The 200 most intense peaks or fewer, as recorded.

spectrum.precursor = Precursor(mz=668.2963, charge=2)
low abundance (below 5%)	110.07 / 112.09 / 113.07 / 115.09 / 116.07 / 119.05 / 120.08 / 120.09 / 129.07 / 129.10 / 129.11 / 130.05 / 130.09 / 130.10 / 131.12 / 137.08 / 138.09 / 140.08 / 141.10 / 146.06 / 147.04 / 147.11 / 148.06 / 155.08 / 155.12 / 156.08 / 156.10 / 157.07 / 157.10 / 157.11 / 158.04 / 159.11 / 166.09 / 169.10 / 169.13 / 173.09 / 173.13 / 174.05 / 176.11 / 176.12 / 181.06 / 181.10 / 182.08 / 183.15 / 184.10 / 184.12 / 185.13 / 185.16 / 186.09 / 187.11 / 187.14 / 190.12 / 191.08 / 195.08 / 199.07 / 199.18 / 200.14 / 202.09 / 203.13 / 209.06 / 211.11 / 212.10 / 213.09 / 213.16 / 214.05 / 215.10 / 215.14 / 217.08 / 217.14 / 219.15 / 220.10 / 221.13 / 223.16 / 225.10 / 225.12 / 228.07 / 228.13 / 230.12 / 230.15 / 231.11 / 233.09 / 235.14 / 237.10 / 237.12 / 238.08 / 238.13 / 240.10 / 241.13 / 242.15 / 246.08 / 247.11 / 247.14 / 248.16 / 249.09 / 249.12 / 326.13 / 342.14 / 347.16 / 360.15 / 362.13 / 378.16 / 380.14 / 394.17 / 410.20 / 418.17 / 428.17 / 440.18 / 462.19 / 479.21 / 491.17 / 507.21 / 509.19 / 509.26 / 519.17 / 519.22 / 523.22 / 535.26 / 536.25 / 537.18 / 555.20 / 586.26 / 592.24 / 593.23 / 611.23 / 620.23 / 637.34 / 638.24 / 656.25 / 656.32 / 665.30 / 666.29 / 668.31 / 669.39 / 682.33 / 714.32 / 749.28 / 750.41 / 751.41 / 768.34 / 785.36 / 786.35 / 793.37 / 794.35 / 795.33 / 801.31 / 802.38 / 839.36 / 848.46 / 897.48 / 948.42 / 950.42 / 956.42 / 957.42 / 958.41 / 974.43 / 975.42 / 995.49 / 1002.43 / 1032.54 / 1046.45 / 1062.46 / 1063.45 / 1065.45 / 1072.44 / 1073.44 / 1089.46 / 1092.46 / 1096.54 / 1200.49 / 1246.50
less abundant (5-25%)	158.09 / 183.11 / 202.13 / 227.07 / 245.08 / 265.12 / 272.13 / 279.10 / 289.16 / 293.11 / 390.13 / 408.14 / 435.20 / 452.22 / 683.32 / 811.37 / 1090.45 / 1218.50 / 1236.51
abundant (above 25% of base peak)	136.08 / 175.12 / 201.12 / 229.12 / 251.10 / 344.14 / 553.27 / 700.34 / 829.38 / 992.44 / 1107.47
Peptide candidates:
- VEDYEFTYNR: 99%
Explained intensity: 86%; Bonds covered: 9 of 9; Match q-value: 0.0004; Measured neutral mass: 1334.578 Da
Peak labels: 175.12 y1; 289.16 y2; 452.22 y3; 553.27 y4; 700.34 y5; 829.38 y6; 992.44 y7; 1107.47 y8; 1236.51 y9; 229.12 b2; 344.14 b3; 507.21 b4; 157.11 y1-H2O; 158.09 y1-NH3; 272.13 y2-NH3; 435.20 y3-NH3; 535.26 y4-H2O; 536.25 y4-NH3; 682.33 y5-H2O; 683.32 y5-NH3; 811.37 y6-H2O; 974.43 y7-H2O; 975.42 y7-NH3; 1089.46 y8-H2O; 1090.45 y8-NH3; 1218.50 y9-H2O; 211.11 b2-H2O; 326.13 b3-H2O; 201.12 a2; 479.21 a4; 217.08 int(ED-CO); 221.13 int(FT-CO); 227.07 int(ED-H2O); 231.11 int(FT-H2O); 237.12 int(TY-CO); 245.08 int(ED); 247.11 int(TY-H2O); 249.12 int(FT); 251.10 int(DY-CO); 265.12 int(TY); 279.10 int(DY); 293.11 int(YE); 360.15 int(EFT-H2O); 378.16 int(EFT); 390.13 int(EDY-H2O); 408.14 int(EDY); 440.18 int(YEF); 537.18 int(EDYE); 555.20 int(DYEF); 112.09 imm. R-NH3; 120.08 imm. F; 129.11 imm. R; 136.08 imm. Y; 137.08 imm. Y+i; 176.12 y1+i; 202.13 a2+i; 203.13 a2+2i; 228.07 int(ED-H2O)+i; 230.12 b2+i; 238.13 int(TY-CO)+i; 246.08 int(ED)+i

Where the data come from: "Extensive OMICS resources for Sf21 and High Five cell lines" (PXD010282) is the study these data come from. Organisms in this study: Spodoptera frugiperda and Trichoplusia ni. Experimental condition: strain: Sf21; material: cells; extract: tryptic peptides, high pH reversed-phase prefractionated; method: MaxQuant Andromeda peak list, HCD FTMS. Enzyme used for proteolysis: trypsin. Charge deconvolution was applied to those fragments whose charge was readable.